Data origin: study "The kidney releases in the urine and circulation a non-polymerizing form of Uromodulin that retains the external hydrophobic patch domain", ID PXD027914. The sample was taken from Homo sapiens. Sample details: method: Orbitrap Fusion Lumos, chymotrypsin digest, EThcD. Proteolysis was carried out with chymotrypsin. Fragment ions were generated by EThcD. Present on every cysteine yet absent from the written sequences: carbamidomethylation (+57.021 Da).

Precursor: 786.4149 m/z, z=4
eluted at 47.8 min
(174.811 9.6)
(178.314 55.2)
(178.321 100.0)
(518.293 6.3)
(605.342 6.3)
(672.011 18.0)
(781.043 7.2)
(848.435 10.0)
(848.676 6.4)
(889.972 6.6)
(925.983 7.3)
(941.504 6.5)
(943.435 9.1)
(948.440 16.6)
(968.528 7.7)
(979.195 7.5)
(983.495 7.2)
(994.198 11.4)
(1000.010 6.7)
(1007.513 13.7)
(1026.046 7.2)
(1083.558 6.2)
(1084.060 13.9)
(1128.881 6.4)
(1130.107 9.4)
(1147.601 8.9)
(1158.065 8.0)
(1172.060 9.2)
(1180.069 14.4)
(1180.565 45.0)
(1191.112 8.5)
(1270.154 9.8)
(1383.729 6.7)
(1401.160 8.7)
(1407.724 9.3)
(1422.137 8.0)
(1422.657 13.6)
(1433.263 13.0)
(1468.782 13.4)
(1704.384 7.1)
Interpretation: TCVVAHEALPNRVTERTVDKSTGKPTLY
ID confidence: 90%
Chemical formula: C135H224N40O44S; Calculated monoisotopic mass: 3141.6241 Da; Error: +2.0 ppm; Bonds covered: 11 of 27; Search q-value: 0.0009; Source protein: Immunoglobulin mu heavy chain (P0DOX6); Residues: 535-562; Protein's organism: Homo sapiens; Observed mass: 3141.630 Da
Assignments:
- c19 2+ isotope, 1084.060
- c26 2+, 1433.263
- y15 2+, 848.435
- c23 2+, 1270.154
- z20 2+, 1130.107
- c20 2+, 1147.601
- c21 2+, 1191.112
- c16 2+, 925.983
- c18 2+, 1026.046
- z25 2+, 1383.729
- z16 2+, 889.972
- z5, 605.342
- c19 2+, 1083.558